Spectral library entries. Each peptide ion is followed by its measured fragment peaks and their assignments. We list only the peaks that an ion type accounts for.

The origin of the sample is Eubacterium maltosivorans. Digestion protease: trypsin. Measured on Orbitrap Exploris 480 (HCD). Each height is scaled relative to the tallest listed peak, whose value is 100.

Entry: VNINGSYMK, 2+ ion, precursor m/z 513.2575
104.053 4 imm M
129.102 11 y1-H2O
130.086 8 y1-NH3
136.076 8 imm Y
145.061 5 int GS
147.112 22 y1
186.124 11 a2
197.092 24 b2-NH3
200.140 20 int NI-CO
214.118 93 b2
228.134 9 int NI
241.094 5 int NGS-H2O
259.105 3 int NGS
278.153 19 y2
290.114 6 int GSY-H2O
308.124 4 int GSY
327.206 4 b3
422.166 6 int NGSY
441.215 17 y3
528.248 10 y4
567.261 4 y5-H2O
585.269 47 y5
682.286 15 y6-NH3
699.311 100 y6
794.382 3 y7-H2O
795.373 4 y7-NH3
812.396 84 y7
909.405 17 y8-NH3
926.440 53 y8
Reliability: almost certain

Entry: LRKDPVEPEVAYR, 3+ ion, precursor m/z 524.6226
102.055 3 imm E
169.133 10 int PV-CO
175.119 5 y1
197.128 2 int PV
199.108 7 int EP-CO
209.092 3 int EP-H2O
227.102 10 int EP
253.165 3 b2-NH3
257.160 5 b4²⁺
270.194 2 b2
305.688 10 b5²⁺
321.156 2 y2-NH3
326.171 4 int PVE
338.183 5 y2
355.221 13 b6²⁺
367.695 41 y6²⁺
398.288 2 b3
409.218 19 y3
410.737 3 b7-H2O²⁺
419.743 12 b7²⁺
468.268 4 b8²⁺
495.303 4 b4-H2O
508.287 28 y4
513.313 21 b4
518.619 3 parent-H2O³⁺
532.789 3 b9²⁺
610.370 5 b5
619.319 4 y5-H2O
637.329 21 y5
681.439 6 a6
709.433 9 b6
717.352 2 y6-NH3
734.381 100 y6
838.477 30 b7
845.414 9 y7-H2O
863.424 18 y7
Reliability: almost certain